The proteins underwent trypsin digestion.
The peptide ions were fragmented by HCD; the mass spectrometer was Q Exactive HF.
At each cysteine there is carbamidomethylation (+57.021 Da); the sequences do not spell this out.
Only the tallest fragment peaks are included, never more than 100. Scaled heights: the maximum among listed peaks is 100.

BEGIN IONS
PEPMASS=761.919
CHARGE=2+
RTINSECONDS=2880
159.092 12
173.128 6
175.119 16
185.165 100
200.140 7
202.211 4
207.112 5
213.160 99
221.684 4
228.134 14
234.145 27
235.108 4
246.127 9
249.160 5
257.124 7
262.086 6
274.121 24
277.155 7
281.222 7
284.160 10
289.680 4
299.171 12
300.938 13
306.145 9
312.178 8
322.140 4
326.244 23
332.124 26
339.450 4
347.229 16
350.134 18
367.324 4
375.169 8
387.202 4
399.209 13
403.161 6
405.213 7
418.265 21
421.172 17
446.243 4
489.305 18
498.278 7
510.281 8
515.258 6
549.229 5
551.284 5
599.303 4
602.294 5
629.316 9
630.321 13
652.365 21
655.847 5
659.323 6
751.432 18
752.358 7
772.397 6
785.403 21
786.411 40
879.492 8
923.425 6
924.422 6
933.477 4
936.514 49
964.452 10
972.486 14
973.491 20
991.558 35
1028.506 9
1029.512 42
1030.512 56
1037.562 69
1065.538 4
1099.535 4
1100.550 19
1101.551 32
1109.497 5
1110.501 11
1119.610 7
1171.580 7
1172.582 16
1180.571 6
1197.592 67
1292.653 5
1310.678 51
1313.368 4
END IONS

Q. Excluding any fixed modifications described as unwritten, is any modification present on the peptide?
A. No, there is none to report.

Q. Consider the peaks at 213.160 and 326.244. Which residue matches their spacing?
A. The difference is 113.084, which corresponds to leucine or isoleucine (L/I), residue mass 113.084.

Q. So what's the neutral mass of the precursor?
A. Using (m/z − 1.00728) × 2, the mass is 1521.823 Da.

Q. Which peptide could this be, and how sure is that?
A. VILCTGQVYAALSK
How sure: very strong, 99%

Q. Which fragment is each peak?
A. 185.17 a2; 200.14 int(QV-CO); 207.11 int(YA-CO); 213.16 b2; 228.13 int(QV); 234.15 y2; 235.11 int(YA); 246.13 int(LC-CO); 262.09 int(CT); 274.12 int(LC); 306.15 int(YAA); 326.24 b3; 347.23 y3; 375.17 int(LCT); 405.21 int(VYAA); 418.27 y4; 489.31 y5; 510.28 y10-H2O++; 599.30 y11++; 652.37 y6; 655.85 y12++; 751.43 y7; 772.40 b7; 879.49 y8; 936.51 y9; 1037.56 y10; 1180.57 y11-NH3; 1197.59 y11; 1310.68 y12
Another precursor seems to contribute: DSFAAGWGVMVSHR, charge 2, m/z 760.36; its peaks: 175.12 y1; 312.18 y2; 350.13 b3; 399.21 y3; 421.17 b4; 498.28 y4; 549.23 b6; 629.32 y5; 785.40 y7; 1028.51 y9